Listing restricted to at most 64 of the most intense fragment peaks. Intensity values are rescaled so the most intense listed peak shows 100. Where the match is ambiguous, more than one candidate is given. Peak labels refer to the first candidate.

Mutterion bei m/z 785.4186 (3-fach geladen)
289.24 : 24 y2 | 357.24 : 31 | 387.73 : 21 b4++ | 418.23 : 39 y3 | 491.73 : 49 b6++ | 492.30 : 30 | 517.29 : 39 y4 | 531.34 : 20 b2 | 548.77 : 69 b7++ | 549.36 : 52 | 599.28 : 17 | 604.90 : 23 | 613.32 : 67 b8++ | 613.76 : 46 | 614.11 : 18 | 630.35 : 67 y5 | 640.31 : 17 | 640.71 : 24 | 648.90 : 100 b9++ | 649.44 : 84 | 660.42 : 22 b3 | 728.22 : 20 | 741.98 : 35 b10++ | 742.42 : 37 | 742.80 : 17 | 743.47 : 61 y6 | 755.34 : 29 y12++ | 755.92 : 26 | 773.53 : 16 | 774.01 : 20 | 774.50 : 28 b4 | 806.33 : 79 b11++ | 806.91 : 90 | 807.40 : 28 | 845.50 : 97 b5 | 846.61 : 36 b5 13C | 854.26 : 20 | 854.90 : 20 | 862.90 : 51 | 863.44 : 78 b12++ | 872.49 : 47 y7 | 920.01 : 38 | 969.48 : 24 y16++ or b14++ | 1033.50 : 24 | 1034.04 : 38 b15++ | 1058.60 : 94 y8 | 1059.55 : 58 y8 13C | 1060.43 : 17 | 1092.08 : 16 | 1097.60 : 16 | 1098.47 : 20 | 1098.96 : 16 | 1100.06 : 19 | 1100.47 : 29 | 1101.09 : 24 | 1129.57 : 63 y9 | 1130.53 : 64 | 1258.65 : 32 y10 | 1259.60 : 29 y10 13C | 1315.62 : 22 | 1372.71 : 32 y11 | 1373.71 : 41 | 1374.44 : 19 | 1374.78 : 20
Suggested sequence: [TMTpro]-LIENAHNEAWEILVENR, 99%
Mods: a TMTpro tag on the N-terminus | Molecular formula: C98[13C]7H165N27[15N]2O32 | Monoisotopic mass: 2353.2351 Da | Precursor error: -0.5 ppm | Cleavages seen: 14 of 16 | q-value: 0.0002 | Protein: ATP-dependent zinc metalloprotease FtsH (ftsH, A0A291QCN8) | Residues the ladder does not order: L1-I2, N16-R17

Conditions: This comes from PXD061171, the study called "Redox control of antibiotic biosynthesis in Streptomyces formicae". The sample was sourced from Streptomyces formicae. Experimental condition: material: whole-cell biomass; medium: SFM agar; time: 5 days growth. Proteolysis: trypsin. Spectra were recorded on Orbitrap Eclipse using CID fragmentation. The fragment scans are low resolution (about ±0.5 m/z).